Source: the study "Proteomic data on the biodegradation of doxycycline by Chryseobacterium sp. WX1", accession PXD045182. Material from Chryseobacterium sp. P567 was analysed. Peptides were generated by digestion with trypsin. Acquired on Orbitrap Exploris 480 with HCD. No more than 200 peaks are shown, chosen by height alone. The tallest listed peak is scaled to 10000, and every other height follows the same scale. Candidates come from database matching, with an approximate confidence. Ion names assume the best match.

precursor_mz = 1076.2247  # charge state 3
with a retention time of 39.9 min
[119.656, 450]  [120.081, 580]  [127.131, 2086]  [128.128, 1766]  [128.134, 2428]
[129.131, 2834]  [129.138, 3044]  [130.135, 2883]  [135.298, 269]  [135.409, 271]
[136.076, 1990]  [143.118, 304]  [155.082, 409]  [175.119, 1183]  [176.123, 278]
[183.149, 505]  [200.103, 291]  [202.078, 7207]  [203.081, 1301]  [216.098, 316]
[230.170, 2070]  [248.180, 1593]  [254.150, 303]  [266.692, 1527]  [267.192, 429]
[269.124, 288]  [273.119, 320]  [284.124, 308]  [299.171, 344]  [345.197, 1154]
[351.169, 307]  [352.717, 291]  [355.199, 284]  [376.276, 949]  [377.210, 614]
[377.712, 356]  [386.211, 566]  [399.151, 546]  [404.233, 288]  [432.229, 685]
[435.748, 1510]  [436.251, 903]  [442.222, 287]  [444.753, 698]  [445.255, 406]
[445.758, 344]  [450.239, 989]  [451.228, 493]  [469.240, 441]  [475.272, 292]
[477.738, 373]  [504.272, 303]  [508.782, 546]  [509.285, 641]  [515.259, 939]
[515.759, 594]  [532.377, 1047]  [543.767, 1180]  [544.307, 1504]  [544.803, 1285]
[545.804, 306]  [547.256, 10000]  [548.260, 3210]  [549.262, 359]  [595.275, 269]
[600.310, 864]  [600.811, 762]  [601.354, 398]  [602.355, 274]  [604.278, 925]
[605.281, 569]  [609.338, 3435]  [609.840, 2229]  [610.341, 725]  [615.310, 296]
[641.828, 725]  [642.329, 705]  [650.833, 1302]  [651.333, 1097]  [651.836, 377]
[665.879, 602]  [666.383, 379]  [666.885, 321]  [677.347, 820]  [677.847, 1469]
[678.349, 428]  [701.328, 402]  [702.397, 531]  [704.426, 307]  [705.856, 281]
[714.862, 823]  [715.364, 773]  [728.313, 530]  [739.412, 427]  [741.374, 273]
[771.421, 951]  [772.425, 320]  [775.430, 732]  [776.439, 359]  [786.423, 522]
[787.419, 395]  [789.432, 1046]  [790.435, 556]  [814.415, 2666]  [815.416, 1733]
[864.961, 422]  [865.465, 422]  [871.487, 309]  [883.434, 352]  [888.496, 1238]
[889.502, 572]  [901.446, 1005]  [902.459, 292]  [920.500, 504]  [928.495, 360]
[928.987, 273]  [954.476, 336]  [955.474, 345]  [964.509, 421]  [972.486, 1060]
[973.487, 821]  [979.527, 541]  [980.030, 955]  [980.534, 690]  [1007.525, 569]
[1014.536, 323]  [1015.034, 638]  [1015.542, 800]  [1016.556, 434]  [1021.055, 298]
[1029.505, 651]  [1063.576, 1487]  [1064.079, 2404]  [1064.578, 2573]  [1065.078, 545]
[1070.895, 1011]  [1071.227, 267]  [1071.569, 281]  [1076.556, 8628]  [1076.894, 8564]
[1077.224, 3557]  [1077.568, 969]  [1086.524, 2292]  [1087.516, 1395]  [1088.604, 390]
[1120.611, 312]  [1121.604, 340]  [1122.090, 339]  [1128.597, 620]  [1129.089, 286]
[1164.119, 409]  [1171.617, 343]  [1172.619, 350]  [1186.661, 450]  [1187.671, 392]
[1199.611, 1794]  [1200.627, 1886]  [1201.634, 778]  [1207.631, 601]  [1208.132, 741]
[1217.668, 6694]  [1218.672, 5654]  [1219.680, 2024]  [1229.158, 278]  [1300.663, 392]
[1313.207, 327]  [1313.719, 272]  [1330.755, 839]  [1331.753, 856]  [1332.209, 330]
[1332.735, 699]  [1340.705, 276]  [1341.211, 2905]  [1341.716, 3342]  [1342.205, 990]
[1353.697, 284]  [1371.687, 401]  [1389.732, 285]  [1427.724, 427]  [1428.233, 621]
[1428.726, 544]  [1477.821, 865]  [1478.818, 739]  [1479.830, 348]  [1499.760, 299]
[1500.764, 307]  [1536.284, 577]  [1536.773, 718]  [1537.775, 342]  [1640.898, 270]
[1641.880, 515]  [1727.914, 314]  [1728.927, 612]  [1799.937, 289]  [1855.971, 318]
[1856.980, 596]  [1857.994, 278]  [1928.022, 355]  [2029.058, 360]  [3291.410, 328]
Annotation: 376.276: y1, 532.377: y2, 266.692: y2²⁺, 704.426: y4, 352.717: y4²⁺, 920.500: y6, 1007.525: y7, 504.272: y7²⁺, 1120.611: y8, 1217.668: y9, 609.338: y9²⁺, 1330.755: y10, 665.879: y10²⁺, 1477.821: y11, 739.412: y11²⁺, 1640.898: y12, 1727.914: y13, 1855.971: y15, 928.495: y15²⁺, 1014.536: y17²⁺, 1340.705: y25²⁺, 345.197: b1, 432.229: b2, 547.256: b3, 604.278: b4, 701.328: b5, 814.415: b6, 901.446: b7, 972.486: b8, 1029.505: b9, 1086.524: b10, 1199.611: b11, 1300.663: b12, 1371.687: b13, 1499.760: b15, 883.434: b7-H2O, 954.476: b8-H2O, 1353.697: b13-H2O, 404.233: a2, 786.423: a6, 1171.617: a11, 155.082: internal GP, 200.103: internal AGA, 216.098: internal SAG, 273.119: internal SAGG, 299.171: internal AGGI, 355.199: internal GPIS, 120.081: immonium F, 136.076: immonium Y, 230.170: cleaved tag, 127.131: tag reporter, 128.128: tag reporter, 128.134: tag reporter, 129.131: tag reporter, 129.138: tag reporter, 130.135: tag reporter, 267.192: y2²⁺+i, 548.260: b3+i, 549.262: b3+2i, 605.281: b4+i, 609.840: y9²⁺+i, 610.341: y9²⁺+2i, 666.383: y10²⁺+i, 666.885: y10²⁺+2i, 787.419: a6+i, 815.416: b6+i, 955.474: b8-H2O+i, 973.487: b8+i, 1015.034: y17²⁺+i, 1015.542: y17²⁺+2i, 1172.619: a11+i, 1218.672: y9+i, 1219.680: y9+2i, 1331.753: y10+i, 1478.818: y11+i, 1479.830: y11+2i, 1500.764: b15+i, 1728.927: y13+i, 1856.980: y15+i, 1857.994: y15+2i
Putative peptide: [TMT6plex]-DSN[Deamidated]GPISAGGITAGASYFIPLSSEGDRK[TMT6plex] - 0.99
PTMs: a TMT 6/10/11-plex tag on the N-terminus, deamidation on N3 and a TMT 6/10/11-plex tag on K28; Formula: C135[13C]8H226N34[15N]2O48; Calculated monoisotopic mass: 3225.6559 Da; Mass error: -1.1 ppm; Share of listed intensity explained: 46%; Cleavages seen: 24 of 27; Precursor neutral mass: 3225.652 Da